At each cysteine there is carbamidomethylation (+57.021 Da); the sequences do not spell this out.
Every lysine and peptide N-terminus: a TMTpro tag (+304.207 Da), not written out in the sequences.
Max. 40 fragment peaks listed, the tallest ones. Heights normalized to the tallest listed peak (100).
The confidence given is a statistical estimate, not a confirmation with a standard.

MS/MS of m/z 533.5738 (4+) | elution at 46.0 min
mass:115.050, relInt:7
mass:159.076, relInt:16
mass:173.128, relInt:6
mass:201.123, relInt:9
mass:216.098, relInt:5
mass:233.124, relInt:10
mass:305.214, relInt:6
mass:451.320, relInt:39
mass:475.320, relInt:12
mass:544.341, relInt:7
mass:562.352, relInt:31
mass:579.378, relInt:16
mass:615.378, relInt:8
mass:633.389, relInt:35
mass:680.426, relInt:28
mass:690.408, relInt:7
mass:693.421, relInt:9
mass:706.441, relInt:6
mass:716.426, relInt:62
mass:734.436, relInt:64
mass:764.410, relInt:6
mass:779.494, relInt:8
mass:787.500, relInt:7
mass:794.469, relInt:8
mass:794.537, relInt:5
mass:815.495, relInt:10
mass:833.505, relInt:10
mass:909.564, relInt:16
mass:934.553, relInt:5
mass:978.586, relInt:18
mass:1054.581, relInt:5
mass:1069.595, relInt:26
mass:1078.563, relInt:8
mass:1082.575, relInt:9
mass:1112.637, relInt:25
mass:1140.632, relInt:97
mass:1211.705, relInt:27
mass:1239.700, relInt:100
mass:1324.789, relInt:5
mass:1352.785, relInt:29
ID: GKDCAVIVTQK (prob. 0.99)
Calculated monoisotopic mass: 2130.2652 Da
Bond coverage: 9 of 10
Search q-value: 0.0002
Measured neutral mass: 2130.266 Da
Order taken from the database: G1-K2
What each peak is: int VT-28 at 173.128 | int VT at 201.123 | tag ion at 305.214 | y1 at 451.320 | y2-17 at 562.352 | y2 at 579.378 | y3 at 680.426 | y4 at 779.494 | b2 at 794.537 | b3 at 909.564 | b4 at 1069.595 | a5 at 1112.637 | b5 at 1140.632 | a6 at 1211.705 | b6 at 1239.700 | a7 at 1324.789 | b7 at 1352.785

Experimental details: Taxonomy: Rattus norvegicus. Conditions of this sample: material: hippocampus; time: aged (70 weeks old at start); tmt mix: ethanol gavage and water gavage rats; fraction: 11. Proteolytic enzyme: trypsin. Instrument = Q Exactive HF.